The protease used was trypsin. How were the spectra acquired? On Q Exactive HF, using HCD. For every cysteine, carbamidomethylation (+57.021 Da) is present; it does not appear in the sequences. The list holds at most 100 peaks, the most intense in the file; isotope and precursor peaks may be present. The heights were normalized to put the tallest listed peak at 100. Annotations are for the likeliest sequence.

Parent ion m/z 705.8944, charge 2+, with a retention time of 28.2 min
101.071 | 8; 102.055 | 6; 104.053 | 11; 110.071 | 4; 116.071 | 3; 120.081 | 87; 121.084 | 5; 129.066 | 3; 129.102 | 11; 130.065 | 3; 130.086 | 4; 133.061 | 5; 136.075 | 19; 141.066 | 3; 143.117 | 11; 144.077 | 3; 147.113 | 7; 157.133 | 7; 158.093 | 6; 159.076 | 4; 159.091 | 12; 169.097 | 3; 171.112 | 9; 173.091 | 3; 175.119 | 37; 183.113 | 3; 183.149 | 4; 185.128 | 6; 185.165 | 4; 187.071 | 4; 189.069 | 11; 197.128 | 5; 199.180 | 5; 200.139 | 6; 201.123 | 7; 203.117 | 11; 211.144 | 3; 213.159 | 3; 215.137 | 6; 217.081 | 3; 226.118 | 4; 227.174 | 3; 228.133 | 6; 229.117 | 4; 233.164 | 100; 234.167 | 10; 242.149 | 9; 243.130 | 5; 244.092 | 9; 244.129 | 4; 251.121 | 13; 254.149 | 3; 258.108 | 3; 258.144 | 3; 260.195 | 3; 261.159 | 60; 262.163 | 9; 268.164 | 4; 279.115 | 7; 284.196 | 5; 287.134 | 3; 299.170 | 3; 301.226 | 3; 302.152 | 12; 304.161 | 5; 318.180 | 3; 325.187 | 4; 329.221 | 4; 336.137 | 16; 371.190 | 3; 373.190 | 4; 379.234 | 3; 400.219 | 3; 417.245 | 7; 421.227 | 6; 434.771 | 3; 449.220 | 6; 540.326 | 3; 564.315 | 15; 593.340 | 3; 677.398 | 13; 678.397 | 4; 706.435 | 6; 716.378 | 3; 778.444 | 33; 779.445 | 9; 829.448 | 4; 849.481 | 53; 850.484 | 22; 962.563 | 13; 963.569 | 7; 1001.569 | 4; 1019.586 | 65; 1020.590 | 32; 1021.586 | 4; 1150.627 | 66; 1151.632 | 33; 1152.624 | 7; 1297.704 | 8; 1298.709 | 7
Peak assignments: y1+ +R at 175.119, y2+ +E at 304.161, y3+ +L at 417.245, y4+ +F at 564.315, y5+ +L at 677.398, y6+ +T at 778.444, y7+ +A at 849.481, y8+ +L at 962.563, y9+ +G at 1019.586, y10+ +M at 1150.627, y11+ +F at 1297.704, b2+ +IF at 261.159, b4+ +MG at 449.220, y1-NH3+ at 158.093, y2-NH3+ at 287.134, y3-NH3+ at 400.219, y9-H2O+ at 1001.569, b7-H2O+ at 716.378, a2+ at 233.164, a4+ at 421.227, internal GL-CO at 143.117, internal LA-CO at 157.133, internal GL at 171.112, internal AT at 173.091, internal LA at 185.128, internal MG at 189.069, internal TL-H2O at 197.128, internal TL at 215.137, internal GLA at 242.149, internal FM-CO at 251.121, internal FM at 279.115, internal MGL at 302.152, internal FMG at 336.137, internal MGLA at 373.190, immonium E at 102.055, immonium M at 104.053, immonium F at 120.081, immonium F isotope at 121.084, a2+ isotope at 234.167, b2+ isotope at 262.163, y5+ isotope at 678.397, y6+ isotope at 779.445, y7+ isotope at 850.484, y8+ isotope at 963.569, y9+ isotope at 1020.590, y9+ 2nd isotope at 1021.586, y10+ isotope at 1151.632, y11+ isotope at 1298.709
Plausible peptides:
#1 IFMGLATLFLER, firm, 99%
Modified residues: none
Chemical formula: C67H107N15O16S
Calculated mass: 1409.7741 Da
Error: +0.1 ppm
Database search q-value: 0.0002
Order not fixed by the main ion series: none